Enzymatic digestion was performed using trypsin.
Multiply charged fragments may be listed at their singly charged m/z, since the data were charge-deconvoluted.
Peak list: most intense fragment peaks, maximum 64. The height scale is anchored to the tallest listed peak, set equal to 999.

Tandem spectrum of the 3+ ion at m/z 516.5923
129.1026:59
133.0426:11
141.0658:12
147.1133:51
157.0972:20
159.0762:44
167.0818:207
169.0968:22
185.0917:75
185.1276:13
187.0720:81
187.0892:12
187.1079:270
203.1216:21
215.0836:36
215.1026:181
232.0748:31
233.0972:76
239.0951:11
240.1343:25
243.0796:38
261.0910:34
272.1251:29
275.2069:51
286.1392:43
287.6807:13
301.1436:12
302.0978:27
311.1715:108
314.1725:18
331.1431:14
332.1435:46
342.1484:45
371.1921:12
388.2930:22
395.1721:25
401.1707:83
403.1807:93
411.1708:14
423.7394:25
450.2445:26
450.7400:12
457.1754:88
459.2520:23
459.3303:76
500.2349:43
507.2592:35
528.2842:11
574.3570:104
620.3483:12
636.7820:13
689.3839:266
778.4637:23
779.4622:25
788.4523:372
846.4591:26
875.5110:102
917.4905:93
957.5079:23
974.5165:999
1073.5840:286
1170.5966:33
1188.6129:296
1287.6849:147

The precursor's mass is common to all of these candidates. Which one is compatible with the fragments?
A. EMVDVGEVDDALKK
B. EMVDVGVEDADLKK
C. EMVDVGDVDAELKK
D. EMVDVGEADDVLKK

(A)
The b and y ions that match come to 15 for A, 13 for B, 10 for C and 11 for D.

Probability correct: 99%
Marked peaks: 129.10 (y1-H2O), 147.11 (y1), 157.10 (internal-VG), 159.08 (internal-GE-CO), 185.13 (internal-AL), 187.07 (internal-GE), 187.11 (internal-VD-CO), 215.10 (internal-VD), 233.10 (a2), 243.08 (b2-H2O), 261.09 (b2), 272.13 (internal-DVG), 275.21 (y2), 286.14 (internal-VGE), 287.68 (y5++), 302.10 (internal-DDA), 314.17 (internal-VDV), 342.15 (b3-H2O), 371.19 (internal-VDVG), 388.29 (y3), 401.17 (internal-DVGE), 450.24 (y8-H2O++), 450.74 (y8-NH3++), 457.18 (b4-H2O), 459.25 (y8++), 459.33 (y4), 574.36 (y5), 689.38 (y6), 788.45 (y7), 917.49 (y8), 974.52 (y9), 1073.58 (y10), 1170.60 (y11-H2O), 1188.61 (y11), 1287.68 (y12)